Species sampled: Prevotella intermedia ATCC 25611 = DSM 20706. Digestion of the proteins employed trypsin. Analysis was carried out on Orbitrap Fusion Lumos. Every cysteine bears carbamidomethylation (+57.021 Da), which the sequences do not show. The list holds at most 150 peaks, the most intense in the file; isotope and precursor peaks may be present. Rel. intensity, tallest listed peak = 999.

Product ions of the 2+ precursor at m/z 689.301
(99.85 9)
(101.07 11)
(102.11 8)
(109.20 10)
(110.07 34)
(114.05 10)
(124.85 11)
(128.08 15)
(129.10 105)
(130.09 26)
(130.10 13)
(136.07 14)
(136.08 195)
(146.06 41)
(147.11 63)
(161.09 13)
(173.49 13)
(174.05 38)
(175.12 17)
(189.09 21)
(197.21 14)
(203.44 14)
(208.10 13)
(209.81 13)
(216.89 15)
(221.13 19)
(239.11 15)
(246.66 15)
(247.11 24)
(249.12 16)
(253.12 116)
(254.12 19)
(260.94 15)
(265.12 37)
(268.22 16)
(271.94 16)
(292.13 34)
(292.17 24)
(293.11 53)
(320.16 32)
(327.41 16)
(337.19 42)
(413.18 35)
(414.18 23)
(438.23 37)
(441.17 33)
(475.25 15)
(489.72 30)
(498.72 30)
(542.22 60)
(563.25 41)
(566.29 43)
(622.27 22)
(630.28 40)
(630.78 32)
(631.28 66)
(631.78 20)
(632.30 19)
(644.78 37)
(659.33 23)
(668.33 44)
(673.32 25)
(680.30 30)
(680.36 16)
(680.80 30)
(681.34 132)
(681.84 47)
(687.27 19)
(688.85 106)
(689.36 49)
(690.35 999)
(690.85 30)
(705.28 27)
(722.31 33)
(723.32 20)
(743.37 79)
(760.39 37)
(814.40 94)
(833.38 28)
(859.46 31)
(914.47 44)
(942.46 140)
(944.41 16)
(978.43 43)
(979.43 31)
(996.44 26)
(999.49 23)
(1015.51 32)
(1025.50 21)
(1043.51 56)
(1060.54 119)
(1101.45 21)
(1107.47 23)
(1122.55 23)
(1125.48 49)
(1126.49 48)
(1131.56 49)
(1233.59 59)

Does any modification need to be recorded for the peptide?
No, there is none to report.

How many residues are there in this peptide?
11 residues long.

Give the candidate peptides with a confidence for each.
STDHTYKYEYA
Reliability: almost certain

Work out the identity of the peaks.
253.12: y2 +YA; 673.32: y5 +KYE; 189.09: b2 +ST; 441.17: b4 +DH; 542.22: b5 +T; 705.28: b6 +Y; 833.38: b7 +K; 996.44: b8 +Y; 498.72: b8²⁺; 1125.48: b9 +E; 563.25: b9²⁺; 644.78: b10²⁺ +Y; 687.27: b6-H2O; 978.43: b8-H2O; 489.72: b8-H2O²⁺; 1107.47: b9-H2O; 161.09: a2; 413.18: a4; 680.30: precursor-H2O²⁺; 110.07: imm(H); 136.08: imm(Y); 254.12: y2 iso1; 680.80: precursor-H2O²⁺ iso1; 979.43: b8-H2O iso1; 1126.49: b9 iso1

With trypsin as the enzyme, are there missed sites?
After K7; 1 in total.

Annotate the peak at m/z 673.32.
m/z 673.32 is y5: the last 5 residues (KYEYA), charge 1+.